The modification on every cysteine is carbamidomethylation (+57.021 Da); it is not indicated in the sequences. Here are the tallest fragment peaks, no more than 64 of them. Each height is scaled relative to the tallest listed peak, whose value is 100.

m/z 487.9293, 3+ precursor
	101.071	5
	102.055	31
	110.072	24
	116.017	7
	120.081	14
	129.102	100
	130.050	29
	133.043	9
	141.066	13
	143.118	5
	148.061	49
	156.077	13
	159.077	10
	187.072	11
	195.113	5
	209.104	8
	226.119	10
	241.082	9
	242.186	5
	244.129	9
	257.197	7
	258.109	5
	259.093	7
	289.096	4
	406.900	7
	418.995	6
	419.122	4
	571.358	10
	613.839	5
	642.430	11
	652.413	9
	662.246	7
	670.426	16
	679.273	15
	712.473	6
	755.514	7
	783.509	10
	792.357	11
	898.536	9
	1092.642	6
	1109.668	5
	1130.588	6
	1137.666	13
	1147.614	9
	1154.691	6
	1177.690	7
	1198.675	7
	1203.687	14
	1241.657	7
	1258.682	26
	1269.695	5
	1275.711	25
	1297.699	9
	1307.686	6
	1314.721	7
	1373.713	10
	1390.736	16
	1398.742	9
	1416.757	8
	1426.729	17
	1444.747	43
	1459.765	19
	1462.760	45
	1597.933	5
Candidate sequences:
* ADKKKVLDKCQE [0.99]
Mass error: +0.2 ppm
Explained intensity: 44%
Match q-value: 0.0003
Organism: Homo sapiens
Residues whose order the peaks leave open: K9-Q11
Interpreted peaks:
	101.071	5 <imm(Q)>
	102.055	31 <imm(E)>
	110.072	24 <none>
	116.017	7 <none>
	120.081	14 <none>
	129.102	100 <none>
	130.050	29 <y1-H2O>
	133.043	9 <imm(C(cam))>
	141.066	13 <none>
	143.118	5 <none>
	148.061	49 <y1>
	156.077	13 <none>
	159.077	10 <a2>
	187.072	11 <b2>
	195.113	5 <none>
	209.104	8 <none>
	226.119	10 <none>
	241.082	9 <none>
	242.186	5 <none>
	244.129	9 <none>
	257.197	7 <none>
	258.109	5 <y2-H2O>
	259.093	7 <y2-NH3>
	289.096	4 <none>
	406.900	7 <none>
	418.995	6 <none>
	419.122	4 <y3-NH3>
	571.358	10 <b5>
	613.839	5 <none>
	642.430	11 <a6>
	652.413	9 <b6-H2O>
	662.246	7 <y5-NH3>
	670.426	16 <b6>
	679.273	15 <y5>
	712.473	6 <none>
	755.514	7 <a7>
	783.509	10 <b7>
	792.357	11 <y6>
	898.536	9 <b8>
	1092.642	6 <none>
	1109.668	5 <none>
	1130.588	6 <y9-NH3>
	1137.666	13 <none>
	1147.614	9 <y9>
	1154.691	6 <none>
	1177.690	7 <none>
	1198.675	7 <none>
	1203.687	14 <none>
	1241.657	7 <none>
	1258.682	26 <y10-NH3>
	1269.695	5 <none>
	1275.711	25 <y10>
	1297.699	9 <b11-NH3>
	1307.686	6 <none>
	1314.721	7 <b11>
	1373.713	10 <y11-NH3>
	1390.736	16 <y11>
	1398.742	9 <none>
	1416.757	8 <none>
	1426.729	17 <none>
	1444.747	43 <none>
	1459.765	19 <none>
	1462.760	45 <none>
	1597.933	5 <none>

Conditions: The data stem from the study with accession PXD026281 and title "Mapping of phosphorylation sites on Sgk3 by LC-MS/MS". Species of origin: Homo sapiens. The sample: strain: HEK 293T cells (expression host); material: purified recombinant Sgk3 protein; extract: GluC digest. Enzymatic digestion was performed using Glu-C. The instrument was Q Exactive. Fragment peaks have been charge-reduced to 1+ wherever their charge could be determined.